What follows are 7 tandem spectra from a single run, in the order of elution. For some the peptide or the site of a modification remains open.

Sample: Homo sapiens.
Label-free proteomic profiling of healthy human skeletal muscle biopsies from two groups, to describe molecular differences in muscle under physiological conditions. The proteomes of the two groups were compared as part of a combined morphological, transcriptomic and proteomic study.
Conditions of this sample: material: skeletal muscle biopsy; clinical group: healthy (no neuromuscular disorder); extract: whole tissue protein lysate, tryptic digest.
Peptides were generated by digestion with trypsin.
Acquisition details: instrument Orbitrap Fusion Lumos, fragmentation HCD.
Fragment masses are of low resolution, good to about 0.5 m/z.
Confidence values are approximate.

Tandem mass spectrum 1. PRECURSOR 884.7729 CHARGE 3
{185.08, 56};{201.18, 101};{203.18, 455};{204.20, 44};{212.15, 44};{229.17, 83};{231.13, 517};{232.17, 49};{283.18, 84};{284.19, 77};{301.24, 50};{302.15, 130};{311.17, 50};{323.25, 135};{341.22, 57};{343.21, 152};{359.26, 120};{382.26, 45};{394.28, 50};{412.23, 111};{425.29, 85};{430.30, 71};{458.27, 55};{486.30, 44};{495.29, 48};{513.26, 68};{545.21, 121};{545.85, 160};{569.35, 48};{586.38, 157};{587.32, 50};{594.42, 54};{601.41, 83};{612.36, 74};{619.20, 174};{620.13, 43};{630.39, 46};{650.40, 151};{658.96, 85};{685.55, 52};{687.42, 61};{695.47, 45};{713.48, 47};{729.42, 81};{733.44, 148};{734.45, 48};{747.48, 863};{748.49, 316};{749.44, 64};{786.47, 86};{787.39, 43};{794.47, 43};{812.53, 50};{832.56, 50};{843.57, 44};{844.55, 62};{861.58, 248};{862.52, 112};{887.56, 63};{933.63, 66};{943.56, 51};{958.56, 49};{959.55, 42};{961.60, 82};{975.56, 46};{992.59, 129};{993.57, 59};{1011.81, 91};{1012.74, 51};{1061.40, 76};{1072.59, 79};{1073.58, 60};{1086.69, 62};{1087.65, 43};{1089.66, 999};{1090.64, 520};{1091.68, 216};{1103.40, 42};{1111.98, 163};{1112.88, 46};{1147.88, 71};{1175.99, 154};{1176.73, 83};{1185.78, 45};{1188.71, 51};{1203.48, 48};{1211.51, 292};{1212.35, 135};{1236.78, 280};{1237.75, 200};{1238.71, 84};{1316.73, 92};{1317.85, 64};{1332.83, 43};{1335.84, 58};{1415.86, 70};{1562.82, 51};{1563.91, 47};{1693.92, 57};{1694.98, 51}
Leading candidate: TEAGATVTVKDDQVFPMNPPKYDK via the M+1 peak (prob. 0.50); or TEAGATVTVKDDQVFPMN(+0.98)PPKYDK (prob. 0.20); or TEAGATVTVKDDQ(+0.98)VFPMNPPKYDK (prob. 0.15)
Measured neutral mass: 2651.297 Da (M+1 peak)
Matched peaks (best match): {"a_2": 203.18, "b_2": 231.13, "b_3": 302.15, "b_4-H2O": 341.22, "b_4": 359.26, "b_5-H2O": 412.23, "y_3": 425.29, "b_5": 430.30, "b_6-H2O": 513.26, "b_7-H2O": 612.36, "y_10^2": 619.20, "b_7": 630.39, "y_5": 650.40, "b_13^2": 658.96, "b_8-H2O": 713.48, "y_6-H2O": 729.42, "y_6": 747.48, "y_6 M+1": 748.49, "b_9-H2O": 812.53, "y_7-H2O": 843.57, "y_7-NH3": 844.55, "y_7": 861.58, "y_7 M+1": 862.52, "b_10": 958.56, "y_8-NH3": 975.56, "y_8": 992.59, "y_8 M+1": 993.57, "y_17^2": 1011.81, "y_9-NH3": 1072.59, "y_9": 1089.66, "y_9 M+1": 1090.64, "y_19^2": 1111.98, "y_21^2": 1175.99, "b_12": 1188.71, "y_22^2": 1211.51, "y_10": 1236.78, "y_10 M+1": 1237.75, "b_13": 1316.73, "y_11": 1335.84, "b_14": 1415.86, "b_15": 1562.82, "b_15 M+1": 1563.91, "y_14": 1693.92, "y_14 M+1": 1694.98}

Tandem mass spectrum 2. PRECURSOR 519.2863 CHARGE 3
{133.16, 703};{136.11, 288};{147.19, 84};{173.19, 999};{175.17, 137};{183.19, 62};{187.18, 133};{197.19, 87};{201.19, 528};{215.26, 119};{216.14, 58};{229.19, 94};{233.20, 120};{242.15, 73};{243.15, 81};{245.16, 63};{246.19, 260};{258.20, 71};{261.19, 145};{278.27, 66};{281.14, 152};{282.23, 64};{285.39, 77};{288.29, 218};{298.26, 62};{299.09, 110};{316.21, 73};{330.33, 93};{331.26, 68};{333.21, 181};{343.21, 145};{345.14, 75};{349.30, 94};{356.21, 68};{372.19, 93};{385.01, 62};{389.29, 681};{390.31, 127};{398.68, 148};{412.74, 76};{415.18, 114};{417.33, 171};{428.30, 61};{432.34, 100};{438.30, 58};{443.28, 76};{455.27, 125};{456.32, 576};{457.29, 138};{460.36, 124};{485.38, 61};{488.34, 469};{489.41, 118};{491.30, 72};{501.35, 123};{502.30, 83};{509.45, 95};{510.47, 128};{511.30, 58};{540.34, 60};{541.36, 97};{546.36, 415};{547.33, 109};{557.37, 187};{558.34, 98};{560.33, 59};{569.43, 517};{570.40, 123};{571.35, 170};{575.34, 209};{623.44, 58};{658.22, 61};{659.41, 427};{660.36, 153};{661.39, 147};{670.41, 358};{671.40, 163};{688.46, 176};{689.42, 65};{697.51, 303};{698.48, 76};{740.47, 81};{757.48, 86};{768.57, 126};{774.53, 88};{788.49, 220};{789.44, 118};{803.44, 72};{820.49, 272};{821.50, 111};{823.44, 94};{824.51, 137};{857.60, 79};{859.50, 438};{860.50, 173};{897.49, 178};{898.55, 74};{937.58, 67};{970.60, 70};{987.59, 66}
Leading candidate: RAN(+0.98)LLQAEIEELR (prob. 0.90)
Measured neutral mass: 1554.837 Da
Matched peaks: {"y_1": 175.17, "b_5^2": 285.39, "y_2": 288.29, "y_5^2": 330.33, "b_3": 343.21, "b_6^2": 349.30, "b_7^2": 385.01, "y_3": 417.33, "a_4": 428.30, "b_4-H2O": 438.30, "b_4": 456.32, "b_4 M+1": 457.29, "a_5": 541.36, "y_4": 546.36, "y_4 M+1": 547.33, "b_5": 569.43, "y_5": 659.41, "y_5 M+1": 660.36, "b_6": 697.51, "b_6 M+1": 698.48, "b_7": 768.57, "y_6": 788.49, "y_6 M+1": 789.44, "y_7": 859.50, "y_7 M+1": 860.50, "b_8": 897.49, "b_8 M+1": 898.55, "y_8": 987.59}

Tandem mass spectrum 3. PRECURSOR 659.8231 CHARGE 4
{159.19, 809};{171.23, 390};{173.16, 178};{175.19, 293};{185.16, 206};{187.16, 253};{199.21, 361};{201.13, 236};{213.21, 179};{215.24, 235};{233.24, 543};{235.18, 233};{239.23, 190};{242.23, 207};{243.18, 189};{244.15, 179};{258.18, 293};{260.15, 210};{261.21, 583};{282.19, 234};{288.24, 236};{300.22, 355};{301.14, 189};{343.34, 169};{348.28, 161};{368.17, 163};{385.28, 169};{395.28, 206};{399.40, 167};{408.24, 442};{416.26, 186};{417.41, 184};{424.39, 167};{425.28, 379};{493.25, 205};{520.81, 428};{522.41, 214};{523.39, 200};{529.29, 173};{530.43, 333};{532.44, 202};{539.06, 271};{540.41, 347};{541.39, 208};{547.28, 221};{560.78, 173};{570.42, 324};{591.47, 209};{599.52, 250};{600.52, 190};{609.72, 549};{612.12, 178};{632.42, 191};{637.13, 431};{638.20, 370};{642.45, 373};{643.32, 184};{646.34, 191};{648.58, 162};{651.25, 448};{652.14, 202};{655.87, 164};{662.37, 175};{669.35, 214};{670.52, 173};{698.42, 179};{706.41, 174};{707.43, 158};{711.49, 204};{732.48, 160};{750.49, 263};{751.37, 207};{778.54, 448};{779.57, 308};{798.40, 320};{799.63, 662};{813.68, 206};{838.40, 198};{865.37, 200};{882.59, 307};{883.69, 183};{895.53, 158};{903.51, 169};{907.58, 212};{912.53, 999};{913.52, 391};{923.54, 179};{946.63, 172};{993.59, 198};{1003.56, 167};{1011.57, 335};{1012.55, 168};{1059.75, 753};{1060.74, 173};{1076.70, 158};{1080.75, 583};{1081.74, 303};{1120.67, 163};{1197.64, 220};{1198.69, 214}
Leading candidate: (+27.99)-GIWHNDNKSFLVWVNEEDHLR (prob. 0.85)
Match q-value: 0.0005; Measured neutral mass: 2635.263 Da
Matched peaks: {"imm W": 159.19, "a_2": 171.23, "y_1": 175.19, "b_2": 199.21, "y_2": 288.24, "b_3": 385.28, "y_3": 425.28, "b_4 or y_4-H2O": 522.41, "y_4": 540.41, "y_9^2": 599.52, "y_5": 669.35, "y_6": 798.40, "b_7": 865.37, "y_7-NH3": 895.53, "y_7": 912.53, "y_7 M+1": 913.52, "b_8": 993.59, "y_8": 1011.57, "y_8 M+1": 1012.55, "y_9": 1197.64}

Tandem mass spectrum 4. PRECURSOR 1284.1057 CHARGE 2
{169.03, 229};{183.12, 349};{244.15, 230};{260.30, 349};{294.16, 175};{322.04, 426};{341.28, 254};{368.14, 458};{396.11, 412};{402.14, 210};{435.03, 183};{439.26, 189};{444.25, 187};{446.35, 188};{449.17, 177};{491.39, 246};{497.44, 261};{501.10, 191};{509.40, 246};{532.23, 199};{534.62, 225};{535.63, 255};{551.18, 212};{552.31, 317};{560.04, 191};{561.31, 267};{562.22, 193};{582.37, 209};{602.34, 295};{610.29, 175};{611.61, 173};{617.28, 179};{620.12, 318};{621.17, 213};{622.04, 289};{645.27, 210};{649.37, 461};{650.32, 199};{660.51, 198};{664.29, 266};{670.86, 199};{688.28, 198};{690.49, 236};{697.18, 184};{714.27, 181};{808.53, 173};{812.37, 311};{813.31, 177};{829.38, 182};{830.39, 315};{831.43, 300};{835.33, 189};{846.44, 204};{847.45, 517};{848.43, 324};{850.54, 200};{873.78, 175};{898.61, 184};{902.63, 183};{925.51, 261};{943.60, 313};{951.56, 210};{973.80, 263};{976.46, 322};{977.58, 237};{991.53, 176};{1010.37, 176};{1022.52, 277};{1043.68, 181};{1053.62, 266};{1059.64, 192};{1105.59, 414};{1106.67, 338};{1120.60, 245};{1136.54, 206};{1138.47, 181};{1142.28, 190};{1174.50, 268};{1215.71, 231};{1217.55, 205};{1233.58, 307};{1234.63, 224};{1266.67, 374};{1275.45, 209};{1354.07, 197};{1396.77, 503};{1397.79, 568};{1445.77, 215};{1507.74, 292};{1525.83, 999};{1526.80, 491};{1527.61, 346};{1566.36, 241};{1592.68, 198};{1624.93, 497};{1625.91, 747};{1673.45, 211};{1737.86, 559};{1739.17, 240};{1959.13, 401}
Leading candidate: D(-18.01)GGSPITGYLVEYQEEGTQDWIK (prob. 0.65); or DGGS(-18.01)PITGYLVEYQEEGTQDWIK (prob. 0.20)
Measured neutral mass: 2566.197 Da
Matched peaks (best match): {"y_2": 260.30, "a_5": 368.14, "b_5": 396.11, "y_3": 446.35, "b_6-H2O": 491.39, "b_6": 509.40, "y_4": 561.31, "a_7": 582.37, "b_7": 610.29, "b_8-H2O": 649.37, "b_8-H2O M+1": 650.32, "b_9-H2O": 812.37, "b_9-H2O M+1": 813.31, "b_9": 830.39, "y_7": 847.45, "y_7 M+1": 848.43, "b_10-H2O": 925.51, "b_10": 943.60, "y_8": 976.46, "y_8 M+1": 977.58, "y_9": 1105.59, "y_9 M+1": 1106.67, "y_10-H2O": 1215.71, "y_10": 1233.58, "y_10 M+1": 1234.63, "prec-H2O^2": 1275.45, "y_11": 1396.77, "b_14-NH3": 1445.77, "y_12-H2O": 1507.74, "y_12": 1525.83, "y_12 M+1": 1526.80, "y_13": 1624.93, "y_14": 1737.86}

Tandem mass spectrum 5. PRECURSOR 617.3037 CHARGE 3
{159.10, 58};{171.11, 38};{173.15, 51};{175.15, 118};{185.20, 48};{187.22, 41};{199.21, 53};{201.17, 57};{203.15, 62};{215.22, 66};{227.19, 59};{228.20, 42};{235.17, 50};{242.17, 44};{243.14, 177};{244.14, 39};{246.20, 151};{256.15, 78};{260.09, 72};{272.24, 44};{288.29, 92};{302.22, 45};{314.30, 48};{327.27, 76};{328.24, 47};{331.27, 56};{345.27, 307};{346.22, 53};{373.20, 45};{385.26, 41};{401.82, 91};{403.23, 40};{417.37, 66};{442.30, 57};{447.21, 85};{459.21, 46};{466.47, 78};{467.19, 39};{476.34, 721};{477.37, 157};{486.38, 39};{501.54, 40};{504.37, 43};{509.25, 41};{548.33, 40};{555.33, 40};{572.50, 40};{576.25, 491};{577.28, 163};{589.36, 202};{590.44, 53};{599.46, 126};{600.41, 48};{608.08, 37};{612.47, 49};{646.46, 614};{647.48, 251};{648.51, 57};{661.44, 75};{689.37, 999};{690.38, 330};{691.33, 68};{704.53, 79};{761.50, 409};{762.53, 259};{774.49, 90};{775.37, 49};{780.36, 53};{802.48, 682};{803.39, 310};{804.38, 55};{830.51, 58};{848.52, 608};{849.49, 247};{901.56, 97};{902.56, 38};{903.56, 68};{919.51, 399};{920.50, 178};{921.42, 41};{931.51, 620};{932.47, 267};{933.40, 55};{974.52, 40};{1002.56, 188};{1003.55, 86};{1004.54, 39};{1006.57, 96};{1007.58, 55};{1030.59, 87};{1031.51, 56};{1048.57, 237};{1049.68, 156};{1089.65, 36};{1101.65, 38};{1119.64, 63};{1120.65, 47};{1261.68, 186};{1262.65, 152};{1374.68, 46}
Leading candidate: (+27.99)-RFDEILEASDGIMVAR (prob. 0.70)
Measured neutral mass: 1848.889 Da
Matched peaks: {"y_3^2": 173.15, "y_1": 175.15, "b_1": 185.20, "y_2": 246.20, "b_2-H2O": 314.30, "y_3-H2O": 327.27, "y_3": 345.27, "b_6^2": 401.82, "b_3": 447.21, "y_4": 476.34, "y_4 M+1": 477.37, "a_4": 548.33, "b_4": 576.25, "b_4 M+1": 577.28, "y_5": 589.36, "y_5 M+1": 590.44, "y_6": 646.46, "y_6 M+1": 647.48, "b_5": 689.37, "b_5 M+1": 690.38, "y_7": 761.50, "y_7 M+1": 762.53, "a_6": 774.49, "b_6": 802.48, "b_6 M+1": 803.39, "y_8": 848.52, "y_8 M+1": 849.49, "y_9-H2O": 901.56, "y_9-H2O M+1": 902.56, "a_7": 903.56, "y_9": 919.51, "y_9 M+1": 920.50, "b_7": 931.51, "b_7 M+1": 932.47, "b_8": 1002.56, "b_8 M+1": 1003.55, "y_10-H2O": 1030.59, "y_10": 1048.57, "y_10 M+1": 1049.68, "b_9": 1089.65, "b_11": 1261.68, "b_11 M+1": 1262.65, "b_12": 1374.68}

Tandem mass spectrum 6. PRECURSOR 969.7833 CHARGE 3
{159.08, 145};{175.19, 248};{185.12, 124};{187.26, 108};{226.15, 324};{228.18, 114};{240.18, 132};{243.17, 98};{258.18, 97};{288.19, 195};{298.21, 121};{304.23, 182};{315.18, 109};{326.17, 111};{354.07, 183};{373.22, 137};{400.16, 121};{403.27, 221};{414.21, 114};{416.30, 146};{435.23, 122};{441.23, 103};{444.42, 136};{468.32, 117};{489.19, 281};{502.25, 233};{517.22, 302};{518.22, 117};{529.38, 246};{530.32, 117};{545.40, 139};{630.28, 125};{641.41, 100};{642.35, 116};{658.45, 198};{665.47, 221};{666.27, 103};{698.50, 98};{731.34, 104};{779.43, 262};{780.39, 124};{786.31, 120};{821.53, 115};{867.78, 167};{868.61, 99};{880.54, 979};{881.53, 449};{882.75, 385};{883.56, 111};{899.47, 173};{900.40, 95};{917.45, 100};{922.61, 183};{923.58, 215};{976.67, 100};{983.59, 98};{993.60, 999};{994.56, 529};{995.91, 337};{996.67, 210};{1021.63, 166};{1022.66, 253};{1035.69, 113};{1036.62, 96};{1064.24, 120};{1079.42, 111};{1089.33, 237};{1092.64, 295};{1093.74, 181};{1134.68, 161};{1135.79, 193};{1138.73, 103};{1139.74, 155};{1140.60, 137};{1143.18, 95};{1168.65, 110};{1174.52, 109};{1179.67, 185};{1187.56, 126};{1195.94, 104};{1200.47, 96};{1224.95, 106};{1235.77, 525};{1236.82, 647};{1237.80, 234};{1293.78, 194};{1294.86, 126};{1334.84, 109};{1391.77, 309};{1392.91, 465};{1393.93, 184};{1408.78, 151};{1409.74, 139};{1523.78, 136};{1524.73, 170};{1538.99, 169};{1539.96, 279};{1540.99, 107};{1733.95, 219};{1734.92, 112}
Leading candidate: DSC(+47.98)YLTWKEPLDDGGSVITNYVVER (prob. 0.85)
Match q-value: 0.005; Measured neutral mass: 2906.328 Da
Matched peaks: {"imm W": 159.08, "y_1": 175.19, "b_2-H2O": 185.12, "y_2": 304.23, "a_3": 326.17, "b_3": 354.07, "y_3": 403.27, "a_4": 489.19, "y_4": 502.25, "b_4": 517.22, "b_4 M+1": 518.22, "b_5": 630.28, "y_5": 665.47, "y_5 M+1": 666.27, "b_6": 731.34, "y_6": 779.43, "y_6 M+1": 780.39, "y_16^2": 867.78, "y_7": 880.54, "y_7 M+1": 881.53, "b_16-H2O^2 or b_7-H2O": 899.47, "b_7": 917.45, "y_8": 993.60, "y_8 M+1": 994.56, "y_18^2": 995.91, "y_19^2": 1089.33, "y_9": 1092.64, "y_9 M+1": 1093.74, "y_20^2": 1139.74, "b_9": 1174.52, "y_10": 1179.67, "y_11": 1236.82, "y_11 M+1": 1237.80, "y_12": 1293.78, "y_12 M+1": 1294.86, "y_13-NH3": 1391.77, "y_13": 1408.78, "y_13 M+1": 1409.74, "y_14": 1523.78, "y_16": 1733.95, "y_16 M+1": 1734.92}

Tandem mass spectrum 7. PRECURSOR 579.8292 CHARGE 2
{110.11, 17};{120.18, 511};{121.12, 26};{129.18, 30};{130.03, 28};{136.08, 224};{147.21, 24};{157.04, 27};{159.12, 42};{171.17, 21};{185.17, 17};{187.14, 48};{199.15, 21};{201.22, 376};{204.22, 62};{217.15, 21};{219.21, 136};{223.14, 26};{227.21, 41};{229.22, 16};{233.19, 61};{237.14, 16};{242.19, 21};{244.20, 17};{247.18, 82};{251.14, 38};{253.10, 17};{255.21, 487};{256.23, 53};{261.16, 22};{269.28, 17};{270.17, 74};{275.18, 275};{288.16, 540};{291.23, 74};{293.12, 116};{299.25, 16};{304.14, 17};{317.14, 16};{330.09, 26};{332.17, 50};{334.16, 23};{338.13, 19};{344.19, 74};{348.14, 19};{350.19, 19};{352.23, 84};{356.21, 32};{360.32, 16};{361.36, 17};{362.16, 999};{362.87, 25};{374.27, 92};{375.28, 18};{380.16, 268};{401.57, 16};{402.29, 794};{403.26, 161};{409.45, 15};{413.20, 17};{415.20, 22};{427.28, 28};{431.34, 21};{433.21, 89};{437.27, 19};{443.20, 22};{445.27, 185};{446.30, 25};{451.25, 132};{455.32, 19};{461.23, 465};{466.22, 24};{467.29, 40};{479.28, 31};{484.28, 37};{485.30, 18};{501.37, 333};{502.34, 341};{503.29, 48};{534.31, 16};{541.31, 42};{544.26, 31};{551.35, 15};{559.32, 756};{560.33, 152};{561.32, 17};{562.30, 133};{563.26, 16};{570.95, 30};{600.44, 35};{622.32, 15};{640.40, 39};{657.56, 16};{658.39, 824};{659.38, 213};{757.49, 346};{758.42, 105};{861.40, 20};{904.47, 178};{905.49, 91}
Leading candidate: (+27.99)-IIFVVGGPGSGK (prob. 0.85)
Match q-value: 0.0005; Measured neutral mass: 1157.644 Da
Matched peaks: {"imm F": 120.18, "y_1-H2O": 129.18, "y_1": 147.21, "y_2-NH3": 187.14, "y_2": 204.22, "a_2": 227.21, "b_2": 255.21, "y_3": 291.23, "a_3": 374.27, "b_3": 402.29, "b_3 M+1": 403.26, "y_5-H2O": 427.28, "y_5": 445.27, "y_5 M+1": 446.30, "b_4": 501.37, "y_6": 502.34, "y_6 M+1": 503.29, "y_7-H2O": 541.31, "y_7": 559.32, "y_7 M+1": 560.33, "prec-H2O^2": 570.95, "b_5": 600.44, "y_8": 658.39, "y_8 M+1": 659.38, "y_9": 757.49, "y_9 M+1": 758.42, "y_10": 904.47, "y_10 M+1": 905.49}